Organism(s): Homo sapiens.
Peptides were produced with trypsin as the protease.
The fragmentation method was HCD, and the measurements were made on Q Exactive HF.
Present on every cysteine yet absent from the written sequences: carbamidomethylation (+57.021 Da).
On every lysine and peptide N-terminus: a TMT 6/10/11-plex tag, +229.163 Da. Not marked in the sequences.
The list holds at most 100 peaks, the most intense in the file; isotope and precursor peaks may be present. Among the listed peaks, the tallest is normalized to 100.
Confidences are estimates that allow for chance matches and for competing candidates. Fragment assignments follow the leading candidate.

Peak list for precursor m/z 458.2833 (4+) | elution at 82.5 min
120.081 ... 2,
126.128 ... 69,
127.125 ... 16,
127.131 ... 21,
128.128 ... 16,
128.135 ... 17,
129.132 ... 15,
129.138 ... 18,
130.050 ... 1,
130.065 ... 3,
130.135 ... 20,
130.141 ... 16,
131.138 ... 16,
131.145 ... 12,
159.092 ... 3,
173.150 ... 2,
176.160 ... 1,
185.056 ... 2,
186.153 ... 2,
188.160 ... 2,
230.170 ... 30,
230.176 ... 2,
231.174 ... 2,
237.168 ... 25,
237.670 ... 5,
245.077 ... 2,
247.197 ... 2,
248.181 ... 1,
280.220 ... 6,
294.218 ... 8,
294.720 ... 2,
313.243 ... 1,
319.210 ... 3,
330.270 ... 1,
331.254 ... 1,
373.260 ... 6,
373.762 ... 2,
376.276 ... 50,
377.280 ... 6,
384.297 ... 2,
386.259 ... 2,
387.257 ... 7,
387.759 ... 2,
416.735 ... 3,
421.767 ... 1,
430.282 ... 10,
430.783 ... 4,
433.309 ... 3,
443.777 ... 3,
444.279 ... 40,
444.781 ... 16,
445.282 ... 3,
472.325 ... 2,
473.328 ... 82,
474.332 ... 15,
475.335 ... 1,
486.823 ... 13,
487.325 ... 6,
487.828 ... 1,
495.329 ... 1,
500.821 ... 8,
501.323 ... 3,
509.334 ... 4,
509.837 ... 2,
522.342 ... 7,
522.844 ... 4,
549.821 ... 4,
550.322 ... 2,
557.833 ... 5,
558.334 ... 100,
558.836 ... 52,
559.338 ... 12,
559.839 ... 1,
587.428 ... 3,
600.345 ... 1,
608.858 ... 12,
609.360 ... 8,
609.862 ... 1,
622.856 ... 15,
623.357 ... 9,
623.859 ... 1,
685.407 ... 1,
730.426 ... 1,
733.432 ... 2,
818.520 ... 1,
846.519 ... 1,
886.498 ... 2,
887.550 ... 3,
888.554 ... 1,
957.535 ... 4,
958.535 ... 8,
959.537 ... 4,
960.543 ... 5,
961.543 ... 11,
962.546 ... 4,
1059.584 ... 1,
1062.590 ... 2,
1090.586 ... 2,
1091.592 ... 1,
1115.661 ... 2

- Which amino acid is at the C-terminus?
  The residue is lysine (K).

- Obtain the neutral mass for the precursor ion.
  With 1.00728 as the proton mass, (m/z − 1.00728) × 4 = 1829.104 Da.

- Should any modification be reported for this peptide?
  None to report.

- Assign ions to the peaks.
  376.276 is y1 +K | 473.328 is y2 +P | 237.168 is y2^2+ | 587.428 is b1 +K | 294.218 is b1^2+ | 387.257 is b2^2+ +W | 887.550 is b3 +N | 444.279 is b3^2+ | 500.821 is b4^2+ +L | 1115.661 is b5 +D | 558.334 is b5^2+ | 622.856 is b6^2+ +E | 549.821 is b5-17^2+ | 245.077 is internal DE | 159.092 is W immonium | 230.170 is intact tag | 126.128 is reporter | 127.125 is reporter | 127.131 is reporter | 128.128 is reporter | 128.135 is reporter | 129.132 is reporter | 129.138 is reporter | 130.135 is reporter | 130.141 is reporter | 131.138 is reporter | 131.145 is reporter | 231.174 is intact tag M+1 | 237.670 is y2^2+ M+1 | 294.720 is b1^2+ M+1 | 377.280 is y1 M+1 | 387.759 is b2^2+ M+1 | 444.781 is b3^2+ M+1 | 445.282 is b3^2+ M+2 | 474.332 is y2 M+1 | 475.335 is y2 M+2 | 501.323 is b4^2+ M+1 | 550.322 is b5-17^2+ M+1 | 558.836 is b5^2+ M+1 | 559.338 is b5^2+ M+2 | 559.839 is b5^2+ M+3 | 623.357 is b6^2+ M+1 | 623.859 is b6^2+ M+2 | 888.554 is b3 M+1

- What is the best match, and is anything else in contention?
  KWNLDELPK (very high)

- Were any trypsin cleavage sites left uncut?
  The enzyme failed to cut after K1, giving a count of 1.

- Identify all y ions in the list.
  y1 and y2.

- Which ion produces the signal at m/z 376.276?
  The identity of the m/z 376.276 peak is y1: the last residue (K), charge 1+.